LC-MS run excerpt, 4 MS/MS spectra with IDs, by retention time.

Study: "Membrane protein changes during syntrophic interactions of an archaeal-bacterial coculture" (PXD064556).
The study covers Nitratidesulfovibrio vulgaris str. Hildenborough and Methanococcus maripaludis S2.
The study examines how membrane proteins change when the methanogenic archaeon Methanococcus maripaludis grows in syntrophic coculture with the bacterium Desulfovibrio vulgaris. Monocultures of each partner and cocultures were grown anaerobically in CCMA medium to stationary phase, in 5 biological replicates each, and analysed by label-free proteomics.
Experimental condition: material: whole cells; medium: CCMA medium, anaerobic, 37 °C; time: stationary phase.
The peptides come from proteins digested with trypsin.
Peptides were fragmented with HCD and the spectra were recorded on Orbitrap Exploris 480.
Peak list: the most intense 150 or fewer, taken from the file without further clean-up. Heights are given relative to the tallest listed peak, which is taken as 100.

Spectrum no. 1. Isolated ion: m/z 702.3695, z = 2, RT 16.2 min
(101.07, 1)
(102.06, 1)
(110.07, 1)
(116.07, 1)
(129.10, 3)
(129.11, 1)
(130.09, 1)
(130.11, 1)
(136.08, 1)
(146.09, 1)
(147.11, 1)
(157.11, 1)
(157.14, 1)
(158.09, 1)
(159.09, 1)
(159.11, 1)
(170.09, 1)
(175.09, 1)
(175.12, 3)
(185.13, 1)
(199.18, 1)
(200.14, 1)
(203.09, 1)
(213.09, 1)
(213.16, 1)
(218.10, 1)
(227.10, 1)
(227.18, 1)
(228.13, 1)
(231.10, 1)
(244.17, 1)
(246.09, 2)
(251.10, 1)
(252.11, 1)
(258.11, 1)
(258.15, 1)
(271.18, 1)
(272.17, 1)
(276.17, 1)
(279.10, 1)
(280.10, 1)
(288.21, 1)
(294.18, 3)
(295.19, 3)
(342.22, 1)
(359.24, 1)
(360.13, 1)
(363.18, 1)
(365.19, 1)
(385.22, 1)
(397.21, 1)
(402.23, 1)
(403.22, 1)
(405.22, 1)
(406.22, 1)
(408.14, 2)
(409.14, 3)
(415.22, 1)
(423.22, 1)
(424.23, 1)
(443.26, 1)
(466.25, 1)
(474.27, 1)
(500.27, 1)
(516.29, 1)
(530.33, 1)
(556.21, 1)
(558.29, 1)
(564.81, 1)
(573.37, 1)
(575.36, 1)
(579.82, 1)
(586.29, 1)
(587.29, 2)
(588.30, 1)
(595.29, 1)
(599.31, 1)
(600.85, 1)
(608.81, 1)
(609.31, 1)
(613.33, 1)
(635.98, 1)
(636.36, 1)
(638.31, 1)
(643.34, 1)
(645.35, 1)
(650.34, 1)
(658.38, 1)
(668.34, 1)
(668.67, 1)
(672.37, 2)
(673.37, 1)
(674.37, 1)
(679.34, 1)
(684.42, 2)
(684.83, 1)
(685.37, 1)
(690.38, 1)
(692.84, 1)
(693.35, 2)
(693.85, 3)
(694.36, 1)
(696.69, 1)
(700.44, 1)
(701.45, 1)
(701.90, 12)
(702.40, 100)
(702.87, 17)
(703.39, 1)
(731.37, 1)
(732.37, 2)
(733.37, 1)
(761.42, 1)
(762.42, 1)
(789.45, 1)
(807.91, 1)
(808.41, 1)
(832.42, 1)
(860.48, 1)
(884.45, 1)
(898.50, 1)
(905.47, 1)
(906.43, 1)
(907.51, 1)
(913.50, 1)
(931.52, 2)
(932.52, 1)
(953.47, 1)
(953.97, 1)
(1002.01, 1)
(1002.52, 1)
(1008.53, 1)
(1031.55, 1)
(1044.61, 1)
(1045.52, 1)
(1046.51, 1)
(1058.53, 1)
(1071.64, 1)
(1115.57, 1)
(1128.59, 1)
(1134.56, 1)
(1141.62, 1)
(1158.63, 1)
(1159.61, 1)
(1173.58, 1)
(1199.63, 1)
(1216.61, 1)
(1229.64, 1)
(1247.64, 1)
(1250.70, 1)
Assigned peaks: y1 (175.12), y3 (359.24), y6 (672.37), y8 (884.45), y10 (1134.56), y11 (1247.64), b6 (732.37), b9 (1045.52), b11 (1229.64), y1-H2O (157.11), y1-NH3 (158.09), y3-NH3 (342.22), y9-H2O (953.47), a1 (129.11), precursor-NH3^2+ (693.85), imm(E) (102.06), imm(Y) (136.08), y6 iso1 (673.37), y6 iso2 (674.37), precursor-NH3^2+ iso1 (694.36)
Proposed sequence: RIYSPDSPELAR
Assignment confidence: 90%
Could also be: none in contention

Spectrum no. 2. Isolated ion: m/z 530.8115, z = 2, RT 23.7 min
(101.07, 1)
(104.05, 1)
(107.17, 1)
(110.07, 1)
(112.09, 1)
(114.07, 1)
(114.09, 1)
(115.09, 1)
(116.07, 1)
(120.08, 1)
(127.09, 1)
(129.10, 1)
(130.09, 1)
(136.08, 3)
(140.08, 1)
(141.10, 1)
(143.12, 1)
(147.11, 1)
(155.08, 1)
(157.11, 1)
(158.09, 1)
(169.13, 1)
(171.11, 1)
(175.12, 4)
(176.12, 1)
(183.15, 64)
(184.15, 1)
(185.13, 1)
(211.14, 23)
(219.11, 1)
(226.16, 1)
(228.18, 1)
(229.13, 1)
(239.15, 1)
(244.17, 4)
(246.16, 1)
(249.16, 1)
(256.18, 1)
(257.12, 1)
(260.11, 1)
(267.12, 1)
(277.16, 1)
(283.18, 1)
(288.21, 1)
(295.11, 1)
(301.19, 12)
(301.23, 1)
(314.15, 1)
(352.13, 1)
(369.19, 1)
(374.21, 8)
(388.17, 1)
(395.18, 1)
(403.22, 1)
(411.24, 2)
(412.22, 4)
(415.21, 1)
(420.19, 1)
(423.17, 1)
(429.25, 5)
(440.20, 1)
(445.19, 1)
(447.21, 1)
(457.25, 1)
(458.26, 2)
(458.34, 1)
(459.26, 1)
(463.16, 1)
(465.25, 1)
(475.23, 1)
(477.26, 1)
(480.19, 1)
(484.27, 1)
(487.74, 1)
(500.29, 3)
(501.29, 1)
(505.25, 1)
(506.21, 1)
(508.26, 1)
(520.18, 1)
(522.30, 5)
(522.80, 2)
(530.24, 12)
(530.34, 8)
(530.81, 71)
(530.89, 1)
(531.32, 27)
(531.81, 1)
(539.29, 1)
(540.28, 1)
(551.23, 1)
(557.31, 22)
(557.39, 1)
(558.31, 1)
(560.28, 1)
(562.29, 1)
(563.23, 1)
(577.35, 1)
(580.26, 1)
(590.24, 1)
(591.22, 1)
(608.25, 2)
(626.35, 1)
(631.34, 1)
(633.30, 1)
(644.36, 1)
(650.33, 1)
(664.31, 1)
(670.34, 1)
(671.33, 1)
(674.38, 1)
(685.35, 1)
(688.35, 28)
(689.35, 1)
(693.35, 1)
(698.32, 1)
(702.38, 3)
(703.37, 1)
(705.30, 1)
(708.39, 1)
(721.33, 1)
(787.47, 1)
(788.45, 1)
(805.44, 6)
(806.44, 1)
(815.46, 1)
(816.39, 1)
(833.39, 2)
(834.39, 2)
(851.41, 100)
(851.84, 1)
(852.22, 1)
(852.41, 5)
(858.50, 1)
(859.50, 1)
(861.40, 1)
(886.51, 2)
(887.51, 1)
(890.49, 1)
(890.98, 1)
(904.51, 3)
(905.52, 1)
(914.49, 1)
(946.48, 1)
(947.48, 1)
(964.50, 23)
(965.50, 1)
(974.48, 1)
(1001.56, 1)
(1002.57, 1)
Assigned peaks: y1 (175.12), y2 (246.16), y5 (577.35), y6 (708.39), y7 (805.44), y7^2+ (403.22), y8 (904.51), b2 (256.18), b4 (484.27), b5 (631.34), b6 (702.38), b7 (815.46), b8 (886.51), y1-H2O (157.11), y1-NH3 (158.09), y2-NH3 (229.13), b2-NH3 (239.15), b6-NH3 (685.35), a2 (228.18), a6 (674.38), a7 (787.47), a8 (858.50), precursor-NH3^2+ (522.30), precursor^2+ (530.81), imm(M) (104.05), imm(R-NH3) (112.09), imm(F) (120.08), y1 iso1 (176.12), precursor-NH3^2+ iso1 (522.80), precursor^2+ iso1 (531.32), y7 iso1 (806.44), b8 iso1 (887.51), y8 iso1 (905.52)
Proposed sequence: RVPMFAIAR
Assignment confidence: 90%
Could also be: none in contention

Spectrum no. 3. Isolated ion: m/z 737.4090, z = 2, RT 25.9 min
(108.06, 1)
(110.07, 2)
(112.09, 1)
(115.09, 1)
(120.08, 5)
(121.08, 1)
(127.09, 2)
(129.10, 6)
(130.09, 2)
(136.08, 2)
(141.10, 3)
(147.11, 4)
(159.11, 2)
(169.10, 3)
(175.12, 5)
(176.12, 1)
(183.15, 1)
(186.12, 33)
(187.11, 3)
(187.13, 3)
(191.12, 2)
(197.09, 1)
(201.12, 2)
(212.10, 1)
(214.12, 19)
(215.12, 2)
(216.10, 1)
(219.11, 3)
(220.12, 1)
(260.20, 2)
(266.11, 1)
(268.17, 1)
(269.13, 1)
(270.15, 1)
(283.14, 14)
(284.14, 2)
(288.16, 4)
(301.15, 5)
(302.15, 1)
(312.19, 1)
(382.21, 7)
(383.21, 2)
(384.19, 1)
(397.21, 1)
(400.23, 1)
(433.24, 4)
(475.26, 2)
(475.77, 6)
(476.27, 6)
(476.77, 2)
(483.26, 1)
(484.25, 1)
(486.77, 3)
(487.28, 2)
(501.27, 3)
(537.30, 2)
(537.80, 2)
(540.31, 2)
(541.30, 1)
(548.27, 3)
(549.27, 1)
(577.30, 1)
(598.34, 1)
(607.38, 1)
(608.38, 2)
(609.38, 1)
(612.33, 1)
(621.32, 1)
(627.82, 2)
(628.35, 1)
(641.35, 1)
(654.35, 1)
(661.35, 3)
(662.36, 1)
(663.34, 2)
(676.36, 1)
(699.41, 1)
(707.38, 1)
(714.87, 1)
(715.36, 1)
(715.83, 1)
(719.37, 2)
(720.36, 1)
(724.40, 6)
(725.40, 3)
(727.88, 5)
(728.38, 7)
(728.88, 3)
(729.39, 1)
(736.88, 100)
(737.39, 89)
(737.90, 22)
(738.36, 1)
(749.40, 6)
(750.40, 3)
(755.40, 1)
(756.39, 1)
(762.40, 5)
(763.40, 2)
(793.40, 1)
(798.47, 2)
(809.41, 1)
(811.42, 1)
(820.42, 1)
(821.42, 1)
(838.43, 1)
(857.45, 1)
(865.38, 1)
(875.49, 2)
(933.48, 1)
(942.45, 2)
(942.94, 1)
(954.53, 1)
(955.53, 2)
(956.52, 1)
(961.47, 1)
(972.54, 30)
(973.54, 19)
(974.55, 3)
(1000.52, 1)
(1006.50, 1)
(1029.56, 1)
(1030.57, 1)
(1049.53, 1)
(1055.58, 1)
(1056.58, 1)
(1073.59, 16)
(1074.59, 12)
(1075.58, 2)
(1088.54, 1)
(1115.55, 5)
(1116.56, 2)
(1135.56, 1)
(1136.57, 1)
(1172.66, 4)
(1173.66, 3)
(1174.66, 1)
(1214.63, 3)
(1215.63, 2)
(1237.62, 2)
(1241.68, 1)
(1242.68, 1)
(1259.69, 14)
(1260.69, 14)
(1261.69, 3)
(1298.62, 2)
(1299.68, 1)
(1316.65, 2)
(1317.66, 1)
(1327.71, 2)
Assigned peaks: y1 (147.11), y4 (433.24), y5 (548.27), y6 (661.35), y7 (762.40), y8 (875.49), y9 (972.54), y9^2+ (486.77), y10 (1073.59), y10^2+ (537.30), y11 (1172.66), y12 (1259.69), b2 (214.12), b3 (301.15), b4 (400.23), b5 (501.27), y1-H2O (129.10), y1-NH3 (130.09), y2-NH3 (201.12), y9-H2O (954.53), y10-H2O (1055.58), y12-H2O (1241.68), b2-NH3 (197.09), b3-H2O (283.14), b4-H2O (382.21), b5-H2O (483.26), b5-NH3 (484.25), a2 (186.12), internal VS-CO (159.11), internal VS-H2O (169.10), internal VS (187.11), internal NT (216.10), internal SVT-H2O (270.15), internal SVT (288.16), internal TPL (312.19), internal PLTLD (540.31), internal PLTLDN (654.35), a2 iso1 (187.13), b2 iso1 (215.12), b3-H2O iso1 (284.14), b3 iso1 (302.15), b4-H2O iso1 (383.21), y9^2+ iso1 (487.28), y5 iso1 (549.27), y6 iso1 (662.36), y7 iso1 (763.40), y9-H2O iso1 (955.53), y9 iso1 (973.54), y9 iso2 (974.55), y10-H2O iso1 (1056.58), y10 iso1 (1074.59), y10 iso2 (1075.58), y11 iso1 (1173.66), y11 iso2 (1174.66), y12-H2O iso1 (1242.68), y12 iso1 (1260.69), y12 iso2 (1261.69)
Proposed sequence: NVSVTPLTLDNTAK picked at isotope +1
Assignment confidence: 90%
Could also be: none in contention
Likely also present: GPNYPNYAMNVGHQGEYAGIAQAAHSAR/4 at m/z 736.85, with y1 (175.12), b3 (269.13), y6 (612.33), y8 (811.42), y12 (1215.63)

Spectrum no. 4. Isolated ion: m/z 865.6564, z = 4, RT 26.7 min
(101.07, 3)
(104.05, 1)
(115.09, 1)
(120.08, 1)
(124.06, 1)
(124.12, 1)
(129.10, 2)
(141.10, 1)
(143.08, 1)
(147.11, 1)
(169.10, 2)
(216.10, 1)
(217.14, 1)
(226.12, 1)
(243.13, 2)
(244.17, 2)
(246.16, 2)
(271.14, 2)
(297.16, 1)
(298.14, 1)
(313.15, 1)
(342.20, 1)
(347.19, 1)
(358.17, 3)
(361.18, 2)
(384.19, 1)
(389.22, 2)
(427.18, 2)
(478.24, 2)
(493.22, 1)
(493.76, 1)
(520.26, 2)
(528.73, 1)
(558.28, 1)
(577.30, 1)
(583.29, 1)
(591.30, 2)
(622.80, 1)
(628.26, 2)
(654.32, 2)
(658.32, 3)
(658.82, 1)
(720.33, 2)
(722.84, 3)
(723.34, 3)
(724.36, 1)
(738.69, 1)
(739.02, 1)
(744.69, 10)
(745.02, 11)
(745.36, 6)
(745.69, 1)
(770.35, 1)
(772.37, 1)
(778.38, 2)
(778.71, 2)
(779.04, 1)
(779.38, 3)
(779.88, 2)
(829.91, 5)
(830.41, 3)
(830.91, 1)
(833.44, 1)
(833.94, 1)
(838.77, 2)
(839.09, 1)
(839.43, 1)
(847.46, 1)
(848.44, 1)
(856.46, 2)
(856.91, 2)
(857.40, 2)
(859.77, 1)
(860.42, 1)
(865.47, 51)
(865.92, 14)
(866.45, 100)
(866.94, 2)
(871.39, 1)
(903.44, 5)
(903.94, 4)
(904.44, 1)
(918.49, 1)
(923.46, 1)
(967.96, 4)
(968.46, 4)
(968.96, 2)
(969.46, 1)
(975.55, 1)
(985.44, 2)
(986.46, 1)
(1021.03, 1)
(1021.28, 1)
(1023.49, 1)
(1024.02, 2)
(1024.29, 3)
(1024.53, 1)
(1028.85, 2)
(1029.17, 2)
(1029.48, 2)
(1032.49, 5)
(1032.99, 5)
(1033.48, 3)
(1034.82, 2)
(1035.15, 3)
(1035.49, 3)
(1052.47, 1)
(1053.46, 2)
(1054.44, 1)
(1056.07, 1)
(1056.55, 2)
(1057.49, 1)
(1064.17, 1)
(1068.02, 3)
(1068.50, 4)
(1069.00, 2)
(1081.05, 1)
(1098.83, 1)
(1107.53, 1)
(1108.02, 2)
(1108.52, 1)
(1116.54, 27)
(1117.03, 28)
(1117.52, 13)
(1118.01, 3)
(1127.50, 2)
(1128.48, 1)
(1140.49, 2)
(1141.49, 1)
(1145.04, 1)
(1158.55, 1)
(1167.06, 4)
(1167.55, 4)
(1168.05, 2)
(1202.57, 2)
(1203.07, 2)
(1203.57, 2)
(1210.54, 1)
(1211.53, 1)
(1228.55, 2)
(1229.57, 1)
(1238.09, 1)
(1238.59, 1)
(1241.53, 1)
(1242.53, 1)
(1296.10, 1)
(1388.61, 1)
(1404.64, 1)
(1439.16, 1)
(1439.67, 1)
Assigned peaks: y2 (246.16), y3 (361.18), y7^3+ (297.16), y8^2+ (493.76), y9^2+ (558.28), y10^2+ (622.80), y11^2+ (658.32), y12^2+ (722.84), y13^2+ (779.38), y14^2+ (829.91), y15^2+ (903.44), y16^2+ (967.96), y17^2+ (1032.49), y18^2+ (1068.02), y19^2+ (1116.54), y19^3+ (744.69), y20^2+ (1167.06), y20^3+ (778.38), y21^2+ (1202.57), y22^2+ (1238.09), y26^2+ (1439.16), y28^3+ (1034.82), b2 (143.08), b3 (271.14), b4 (358.17), b6 (583.29), b7 (654.32), b10 (985.44), b12 (1127.50), b13 (1228.55), y17-H2O^2+ (1023.49), y19-H2O^2+ (1107.53), y19-NH3^2+ (1108.02), y20-NH3^2+ (1158.55), y22-NH3^2+ (1229.57), b13-H2O (1210.54), b13-NH3 (1211.53), a2 (115.09), internal PA-CO (141.10), internal PA (169.10), internal QS (216.10), internal PQ (226.12), internal LE (243.13), internal PAE (298.14), internal QSP (313.15), internal AQSP (384.19), internal PAEE (427.18), internal PQASED (628.26), imm(Q) (101.07), imm(F) (120.08), y11^2+ iso1 (658.82), y12^2+ iso1 (723.34), y19^3+ iso1 (745.02), y19^3+ iso2 (745.36), y19^3+ iso3 (745.69), y20^3+ iso1 (778.71), y20^3+ iso2 (779.04), y13^2+ iso1 (779.88), y14^2+ iso1 (830.41), y14^2+ iso2 (830.91), y15^2+ iso1 (903.94), y15^2+ iso2 (904.44), y16^2+ iso1 (968.46), y16^2+ iso2 (968.96), y16^2+ iso3 (969.46), y17^2+ iso1 (1032.99), y17^2+ iso2 (1033.48), y28^3+ iso1 (1035.15), y28^3+ iso2 (1035.49), y19-NH3^2+ iso1 (1108.52), y19^2+ iso1 (1117.03), y19^2+ iso2 (1117.52), y19^2+ iso3 (1118.01), y20^2+ iso1 (1167.55), y20^2+ iso2 (1168.05), y21^2+ iso1 (1203.07), y21^2+ iso2 (1203.57), y22^2+ iso1 (1238.59), y26^2+ iso1 (1439.67)
Proposed sequence: AAQSPQASEDAATPAEEFTLEAEEPEKRDDRA
Assignment confidence: 99%
Could also be: none in contention